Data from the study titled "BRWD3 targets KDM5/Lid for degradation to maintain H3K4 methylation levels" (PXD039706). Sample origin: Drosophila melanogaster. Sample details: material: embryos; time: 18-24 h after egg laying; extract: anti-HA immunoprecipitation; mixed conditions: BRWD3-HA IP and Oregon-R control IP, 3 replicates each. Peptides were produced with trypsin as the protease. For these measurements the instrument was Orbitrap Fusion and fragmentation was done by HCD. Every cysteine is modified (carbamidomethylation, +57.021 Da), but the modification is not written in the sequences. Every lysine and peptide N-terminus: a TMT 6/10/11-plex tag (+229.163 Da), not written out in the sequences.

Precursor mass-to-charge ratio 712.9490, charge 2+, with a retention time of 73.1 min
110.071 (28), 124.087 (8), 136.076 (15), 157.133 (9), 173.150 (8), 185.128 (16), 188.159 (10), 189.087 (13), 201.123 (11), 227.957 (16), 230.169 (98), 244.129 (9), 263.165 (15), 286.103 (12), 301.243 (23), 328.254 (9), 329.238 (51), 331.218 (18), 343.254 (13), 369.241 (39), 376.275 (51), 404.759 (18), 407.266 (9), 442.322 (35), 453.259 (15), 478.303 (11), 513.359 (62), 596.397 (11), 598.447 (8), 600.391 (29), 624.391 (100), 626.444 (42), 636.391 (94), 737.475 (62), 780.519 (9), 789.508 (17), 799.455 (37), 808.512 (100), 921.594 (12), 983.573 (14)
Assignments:
376.275	y1 +K
636.391	y3 +PY
799.455	y4 +Y
983.573	y6 +AL
329.238	b1 +V
442.322	b2 +I
513.359	b3 +A
626.444	b4 +L
789.508	b5 +Y
301.243	a1
598.447	a4
136.076	imm(Y)
230.169	intact tag
Shortlist:
1) VIALYPYK, probability 99%
Modified residues: only the fixed ones | Elemental formula: C65[13C]8H115N11[15N]2O15 | Explained intensity: 47% | Neutral mass: 1423.883 Da